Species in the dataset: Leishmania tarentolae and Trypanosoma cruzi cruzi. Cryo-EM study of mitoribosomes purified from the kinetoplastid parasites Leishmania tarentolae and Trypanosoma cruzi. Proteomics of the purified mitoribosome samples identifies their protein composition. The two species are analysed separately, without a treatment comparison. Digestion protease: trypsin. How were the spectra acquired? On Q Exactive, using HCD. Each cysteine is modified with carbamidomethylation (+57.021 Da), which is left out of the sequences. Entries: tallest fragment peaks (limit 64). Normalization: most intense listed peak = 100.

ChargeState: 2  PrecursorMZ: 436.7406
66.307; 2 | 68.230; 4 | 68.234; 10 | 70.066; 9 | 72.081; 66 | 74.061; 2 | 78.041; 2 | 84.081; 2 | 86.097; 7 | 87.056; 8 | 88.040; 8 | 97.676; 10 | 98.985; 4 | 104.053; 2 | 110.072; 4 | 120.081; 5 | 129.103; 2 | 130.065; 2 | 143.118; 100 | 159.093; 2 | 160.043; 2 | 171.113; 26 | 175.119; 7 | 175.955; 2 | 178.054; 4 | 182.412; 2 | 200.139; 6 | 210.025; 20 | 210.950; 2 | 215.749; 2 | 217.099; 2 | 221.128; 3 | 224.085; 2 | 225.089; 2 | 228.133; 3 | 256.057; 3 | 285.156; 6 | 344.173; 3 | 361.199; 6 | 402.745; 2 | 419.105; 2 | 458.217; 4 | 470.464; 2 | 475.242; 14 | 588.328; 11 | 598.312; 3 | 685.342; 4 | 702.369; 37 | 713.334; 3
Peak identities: 175.119 [y1 +R] | 361.199 [y2 +W] | 475.242 [y3 +N] | 588.328 [y4 +L] | 702.369 [y5 +N] | 171.113 [b2 +AV] | 285.156 [b3 +N] | 344.173 [y2-NH3] | 458.217 [y3-NH3] | 685.342 [y5-NH3] | 143.118 [a2] | 200.139 [int. NL-CO] | 228.133 [int. NL] | 72.081 [V immonium] | 86.097 [L/I immonium] | 87.056 [N immonium] | 159.093 [W immonium]
Best match: AVNLNWR (prob. 99%)
Modified residues: none; Formula: C39H61N13O10; Theoretical neutral mass: 871.4664 Da; Backbone bonds with an ion: 5 of 6; Taxon: Leishmania tarentolae